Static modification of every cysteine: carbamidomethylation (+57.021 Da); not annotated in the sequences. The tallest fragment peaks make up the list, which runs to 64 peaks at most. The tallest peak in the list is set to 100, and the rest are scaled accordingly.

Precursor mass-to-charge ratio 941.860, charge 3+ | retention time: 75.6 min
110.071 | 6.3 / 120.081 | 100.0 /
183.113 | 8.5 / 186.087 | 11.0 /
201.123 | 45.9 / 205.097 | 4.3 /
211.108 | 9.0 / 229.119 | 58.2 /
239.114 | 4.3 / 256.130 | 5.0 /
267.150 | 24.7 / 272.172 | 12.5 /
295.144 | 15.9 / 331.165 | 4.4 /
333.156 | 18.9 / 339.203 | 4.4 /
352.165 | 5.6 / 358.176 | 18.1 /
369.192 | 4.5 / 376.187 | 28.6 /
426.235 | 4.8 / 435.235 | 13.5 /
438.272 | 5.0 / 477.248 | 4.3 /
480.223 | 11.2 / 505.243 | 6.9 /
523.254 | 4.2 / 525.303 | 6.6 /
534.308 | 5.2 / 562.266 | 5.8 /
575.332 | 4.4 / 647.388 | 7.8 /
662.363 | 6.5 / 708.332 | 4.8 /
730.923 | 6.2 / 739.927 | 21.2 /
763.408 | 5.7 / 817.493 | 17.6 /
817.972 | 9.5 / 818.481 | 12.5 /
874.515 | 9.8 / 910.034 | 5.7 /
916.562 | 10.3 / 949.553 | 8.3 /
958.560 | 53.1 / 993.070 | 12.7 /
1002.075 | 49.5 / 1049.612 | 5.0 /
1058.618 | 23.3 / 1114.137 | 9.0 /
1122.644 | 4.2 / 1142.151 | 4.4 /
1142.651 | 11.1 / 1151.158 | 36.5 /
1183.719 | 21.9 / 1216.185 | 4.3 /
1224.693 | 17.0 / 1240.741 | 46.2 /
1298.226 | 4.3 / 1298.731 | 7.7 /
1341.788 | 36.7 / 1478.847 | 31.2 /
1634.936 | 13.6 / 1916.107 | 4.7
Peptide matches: {"EVFFGQISPALGVHTGPGLVGLLVYPR": "99%"}
Measured neutral mass: 2822.558 Da | Residues the ladder does not order: E1-V2, G12-V13, P17-L19, G21-L22, P26-R27
Peak assignments: y2 +PR (272.172), y3 +Y (435.235), y4 +V (534.308), y5 +L (647.388), y7 +GL (817.493), y8 +V (916.562), y11 +PGL (1183.719), y12 +G (1240.741), y13 +T (1341.788), y14 +H (1478.847), y14²⁺ (739.927), y16 +GV (1634.936), y16²⁺ (817.972), y17²⁺ +L (874.515), y18²⁺ +A (910.034), y19 +P (1916.107), y19²⁺ (958.560), y20²⁺ +S (1002.075), y21²⁺ +I (1058.618), y22²⁺ +Q (1122.644), y23²⁺ +G (1151.158), y24²⁺ +F (1224.693), y25²⁺ +F (1298.226), b2 +EV (229.119), b3 +F (376.187), b4 +F (523.254), b6 +GQ (708.332), y14-H2O²⁺ (730.923), y19-H2O²⁺ (949.553), y20-H2O²⁺ (993.070), y21-H2O²⁺ (1049.612), y22-NH3²⁺ (1114.137), y23-H2O²⁺ (1142.151), y23-NH3²⁺ (1142.651), y24-NH3²⁺ (1216.185), b2-H2O (211.108), b3-H2O (358.176), b4-H2O (505.243), b5-H2O (562.266), a2 (201.123), internal-GQ (186.087), internal-FG (205.097), internal-HT (239.114), internal-SPA (256.130), internal-FF-CO (267.150), internal-FF (295.144), internal-FGQ (333.156), internal-PALG (339.203), internal-FFG (352.165), internal-QISP (426.235), internal-PALGV (438.272), internal-FFGQ (480.223), internal-PALGVH (575.332), Imm-H (110.071), Imm-F (120.081), y16²⁺ iso1 (818.481), y25²⁺ iso1 (1298.731)

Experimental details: The digesting enzyme was trypsin. Peptides were fragmented with HCD and the spectra were recorded on Orbitrap Exploris 480.